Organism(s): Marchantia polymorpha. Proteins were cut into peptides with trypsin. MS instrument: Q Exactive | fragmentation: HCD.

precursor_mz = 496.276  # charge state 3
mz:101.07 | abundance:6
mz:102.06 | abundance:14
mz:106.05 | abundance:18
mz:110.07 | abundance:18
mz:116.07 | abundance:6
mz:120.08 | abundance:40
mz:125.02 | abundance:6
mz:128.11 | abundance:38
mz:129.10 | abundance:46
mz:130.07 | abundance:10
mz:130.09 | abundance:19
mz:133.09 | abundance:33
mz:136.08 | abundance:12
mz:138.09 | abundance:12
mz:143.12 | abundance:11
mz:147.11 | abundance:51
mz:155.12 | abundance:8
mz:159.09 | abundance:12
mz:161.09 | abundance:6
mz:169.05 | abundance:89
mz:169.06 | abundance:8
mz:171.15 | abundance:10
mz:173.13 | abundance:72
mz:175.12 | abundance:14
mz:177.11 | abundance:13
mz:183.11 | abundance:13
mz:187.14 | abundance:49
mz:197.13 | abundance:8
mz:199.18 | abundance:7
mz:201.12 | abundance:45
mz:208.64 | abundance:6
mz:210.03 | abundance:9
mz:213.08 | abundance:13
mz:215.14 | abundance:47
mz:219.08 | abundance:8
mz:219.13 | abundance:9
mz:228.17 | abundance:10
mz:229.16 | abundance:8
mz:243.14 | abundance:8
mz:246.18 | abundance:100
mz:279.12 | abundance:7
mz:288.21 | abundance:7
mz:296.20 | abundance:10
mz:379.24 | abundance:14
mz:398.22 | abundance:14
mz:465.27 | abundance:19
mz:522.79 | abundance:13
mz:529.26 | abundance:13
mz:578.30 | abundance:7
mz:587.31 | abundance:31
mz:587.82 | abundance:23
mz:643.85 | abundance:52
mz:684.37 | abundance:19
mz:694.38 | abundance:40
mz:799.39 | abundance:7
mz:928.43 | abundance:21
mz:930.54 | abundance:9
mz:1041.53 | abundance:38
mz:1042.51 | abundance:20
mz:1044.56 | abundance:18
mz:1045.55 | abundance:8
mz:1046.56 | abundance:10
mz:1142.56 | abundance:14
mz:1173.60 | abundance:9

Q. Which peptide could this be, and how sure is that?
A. VTLEDGLIREDVK
Probability correct: 99%

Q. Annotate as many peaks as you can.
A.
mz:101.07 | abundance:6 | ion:?
mz:102.06 | abundance:14 | ion:immonium E
mz:106.05 | abundance:18 | ion:?
mz:110.07 | abundance:18 | ion:?
mz:116.07 | abundance:6 | ion:?
mz:120.08 | abundance:40 | ion:?
mz:125.02 | abundance:6 | ion:?
mz:128.11 | abundance:38 | ion:?
mz:129.10 | abundance:46 | ion:y1-H2O
mz:130.07 | abundance:10 | ion:?
mz:130.09 | abundance:19 | ion:y1-NH3
mz:133.09 | abundance:33 | ion:?
mz:136.08 | abundance:12 | ion:?
mz:138.09 | abundance:12 | ion:?
mz:143.12 | abundance:11 | ion:?
mz:147.11 | abundance:51 | ion:y1
mz:155.12 | abundance:8 | ion:?
mz:159.09 | abundance:12 | ion:?
mz:161.09 | abundance:6 | ion:?
mz:169.05 | abundance:89 | ion:?
mz:169.06 | abundance:8 | ion:?
mz:171.15 | abundance:10 | ion:?
mz:173.13 | abundance:72 | ion:a2
mz:175.12 | abundance:14 | ion:?
mz:177.11 | abundance:13 | ion:?
mz:183.11 | abundance:13 | ion:b2-H2O
mz:187.14 | abundance:49 | ion:?
mz:197.13 | abundance:8 | ion:?
mz:199.18 | abundance:7 | ion:?
mz:201.12 | abundance:45 | ion:b2
mz:208.64 | abundance:6 | ion:?
mz:210.03 | abundance:9 | ion:?
mz:213.08 | abundance:13 | ion:?
mz:215.14 | abundance:47 | ion:?
mz:219.08 | abundance:8 | ion:?
mz:219.13 | abundance:9 | ion:?
mz:228.17 | abundance:10 | ion:y2-H2O
mz:229.16 | abundance:8 | ion:y2-NH3
mz:243.14 | abundance:8 | ion:?
mz:246.18 | abundance:100 | ion:y2
mz:279.12 | abundance:7 | ion:?
mz:288.21 | abundance:7 | ion:?
mz:296.20 | abundance:10 | ion:b3-H2O
mz:379.24 | abundance:14 | ion:?
mz:398.22 | abundance:14 | ion:?
mz:465.27 | abundance:19 | ion:y8^2
mz:522.79 | abundance:13 | ion:y9^2
mz:529.26 | abundance:13 | ion:?
mz:578.30 | abundance:7 | ion:y10-H2O^2
mz:587.31 | abundance:31 | ion:y10^2
mz:587.82 | abundance:23 | ion:?
mz:643.85 | abundance:52 | ion:y11^2
mz:684.37 | abundance:19 | ion:?
mz:694.38 | abundance:40 | ion:y12^2
mz:799.39 | abundance:7 | ion:?
mz:928.43 | abundance:21 | ion:?
mz:930.54 | abundance:9 | ion:?
mz:1041.53 | abundance:38 | ion:?
mz:1042.51 | abundance:20 | ion:?
mz:1044.56 | abundance:18 | ion:y9
mz:1045.55 | abundance:8 | ion:?
mz:1046.56 | abundance:10 | ion:?
mz:1142.56 | abundance:14 | ion:?
mz:1173.60 | abundance:9 | ion:y10

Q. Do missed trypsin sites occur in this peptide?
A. 1, after R9.

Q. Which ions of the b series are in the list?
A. b2.

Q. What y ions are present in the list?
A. y1, y2, y8, y9, y10, y11 and y12.

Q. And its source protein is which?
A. Elongator complex protein 2 (AXG93_1847s1490, A0A176VFK8), residues 537 to 549.